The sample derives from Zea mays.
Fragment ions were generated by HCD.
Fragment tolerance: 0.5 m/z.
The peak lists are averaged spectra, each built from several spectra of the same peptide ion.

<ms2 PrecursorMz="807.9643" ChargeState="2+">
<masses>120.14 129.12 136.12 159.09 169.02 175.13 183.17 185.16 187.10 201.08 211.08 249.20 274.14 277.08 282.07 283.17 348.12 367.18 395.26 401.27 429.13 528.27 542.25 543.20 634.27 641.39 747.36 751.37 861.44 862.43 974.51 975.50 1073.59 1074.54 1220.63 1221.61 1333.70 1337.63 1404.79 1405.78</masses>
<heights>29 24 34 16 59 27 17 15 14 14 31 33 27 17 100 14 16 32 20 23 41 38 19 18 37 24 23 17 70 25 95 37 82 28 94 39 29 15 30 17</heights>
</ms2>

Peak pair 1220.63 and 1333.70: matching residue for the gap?
That is a gap of 113.07, so it matches leucine or isoleucine (L/I) (residue mass 113.08).

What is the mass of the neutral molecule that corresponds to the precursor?
Taking the proton mass 1.00728 off the m/z and then multiplying by 2 gives 1613.914 Da.

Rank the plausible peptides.
IPALFVINISSGEVR (0.99)

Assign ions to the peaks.
- immonium F, 120.14
- y(1), 175.13
- a(2), 183.17
- b(2), 211.08
- y(2), 274.14
- b(3), 282.07
- b(4), 395.26
- b(5), 542.25
- y(6), 634.27
- b(6), 641.39
- y(7), 747.36
- y(14)++, 751.37
- y(8), 861.44
- y(8) M+1, 862.43
- y(9), 974.51
- y(9) M+1, 975.50
- y(10), 1073.59
- y(10) M+1, 1074.54
- y(11), 1220.63
- y(11) M+1, 1221.61
- y(12), 1333.70
- y(13), 1404.79
- y(13) M+1, 1405.78

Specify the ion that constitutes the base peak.
The annotation at m/z 282.07 is b(3), which stands for the first 3 residues (IPA), charge 1+.

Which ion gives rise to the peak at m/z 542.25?
The m/z 542.25 peak is b(5), meaning the first 5 residues (IPALF), charge 1+.